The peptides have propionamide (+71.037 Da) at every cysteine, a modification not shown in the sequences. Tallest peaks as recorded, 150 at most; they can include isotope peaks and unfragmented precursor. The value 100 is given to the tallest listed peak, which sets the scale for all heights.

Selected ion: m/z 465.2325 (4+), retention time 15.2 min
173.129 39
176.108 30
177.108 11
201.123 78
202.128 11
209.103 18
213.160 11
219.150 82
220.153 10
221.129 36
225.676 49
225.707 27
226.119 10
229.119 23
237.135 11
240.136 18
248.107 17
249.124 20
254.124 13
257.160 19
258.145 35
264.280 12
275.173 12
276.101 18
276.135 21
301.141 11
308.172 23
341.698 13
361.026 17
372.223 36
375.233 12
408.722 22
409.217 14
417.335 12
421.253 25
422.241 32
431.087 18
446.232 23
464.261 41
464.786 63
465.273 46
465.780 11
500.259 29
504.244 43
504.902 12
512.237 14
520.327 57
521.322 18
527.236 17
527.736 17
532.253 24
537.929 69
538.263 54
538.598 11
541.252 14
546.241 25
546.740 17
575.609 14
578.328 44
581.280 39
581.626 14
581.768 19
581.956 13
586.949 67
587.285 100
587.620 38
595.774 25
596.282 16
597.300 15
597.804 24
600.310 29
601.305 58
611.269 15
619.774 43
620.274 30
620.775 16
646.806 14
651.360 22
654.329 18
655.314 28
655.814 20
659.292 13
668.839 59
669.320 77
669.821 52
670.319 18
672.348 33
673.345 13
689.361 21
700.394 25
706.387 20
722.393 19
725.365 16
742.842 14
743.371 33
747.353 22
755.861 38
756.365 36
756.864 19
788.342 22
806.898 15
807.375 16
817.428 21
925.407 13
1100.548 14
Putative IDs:
1. VFTCHVEHQQGVFQK: 0.99
Molecular formula: C83H124N24O23S; Calculated monoisotopic mass: 1856.8992 Da; Precursor mass error: +0.9 ppm; Explained intensity: 34%; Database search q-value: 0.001; Measured neutral mass: 1856.901 Da; Order not shown by the fragments: E7-Q9, G11-V12, Q14-K15
Peaks accounted for: 219.150 -> a2; 220.153 -> a2 13C; 257.160 -> y2-H2O; 258.145 -> y2-NH3; 275.173 -> y2; 409.217 -> y7-NH3^2; 422.241 -> y3; 446.232 -> y11^3; 504.244 -> y12^3; 537.929 -> y13^3; 538.263 -> y13^3 13C; 538.598 -> y13^3 13C2; 578.328 -> y5; 586.949 -> y14^3; 587.285 -> y14^3 13C; 587.620 -> y14^3 13C2; 600.310 -> y10^2; 659.292 -> b5; 668.839 -> y11^2; 689.361 -> y6-NH3; 706.387 -> y6; 747.353 -> y12-NH3^2; 755.861 -> y12^2; 756.365 -> y12^2 13C; 756.864 -> y12^2 13C2; 817.428 -> y7-NH3; 1100.548 -> y9

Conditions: The protease here was trypsin. Tandem mass spectra were obtained on Orbitrap Exploris 240 by means of HCD fragmentation.